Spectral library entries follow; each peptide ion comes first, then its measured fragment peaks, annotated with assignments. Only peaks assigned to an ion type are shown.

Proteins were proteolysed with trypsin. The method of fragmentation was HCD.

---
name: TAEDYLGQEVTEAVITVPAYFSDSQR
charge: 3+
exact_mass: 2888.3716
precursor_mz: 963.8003
msms:
- [101.071, 5, "immonium Q"]
- [102.055, 5, "immonium E"]
- [120.081, 9, "immonium F"]
- [136.076, 10, "immonium Y"]
- [141.102, 4, "int. PA-CO"]
- [143.118, 3, "int. LG-CO"]
- [145.097, 4, "a2"]
- [169.098, 8, "int. PA"]
- [171.113, 4, "int. LG"]
- [173.092, 8, "b2"]
- [173.129, 3, "int. VT-CO"]
- [175.119, 5, "y1"]
- [197.129, 9, "int. VP"]
- [201.123, 5, "int. VT"]
- [213.087, 3, "int. TE-H2O"]
- [215.139, 3, "int. IT"]
- [216.098, 3, "int. SQ"]
- [231.097, 4, "int. TE"]
- [302.134, 7, "b3"]
- [332.161, 5, "int. PAY"]
- [390.209, 9, "y3"]
- [417.162, 6, "b4"]
- [535.749, 10, "y9(2+)"]
- [562.214, 3, "b5-H2O"]
- [580.221, 6, "b5"]
- [592.264, 4, "y5"]
- [693.308, 8, "b6"]
- [739.343, 5, "y6"]
- [878.393, 4, "b8"]
- [902.400, 8, "y7"]
- [973.430, 6, "y8"]
- [1007.429, 5, "b9"]
- [1053.475, 4, "y9-NH3"]
- [1070.491, 100, "y9"]
- [1106.501, 7, "b10"]
- [1169.561, 6, "y10"]
- [1270.607, 11, "y11"]
- [1383.684, 5, "y12"]
- [1407.630, 6, "b13"]
Match probability: 99%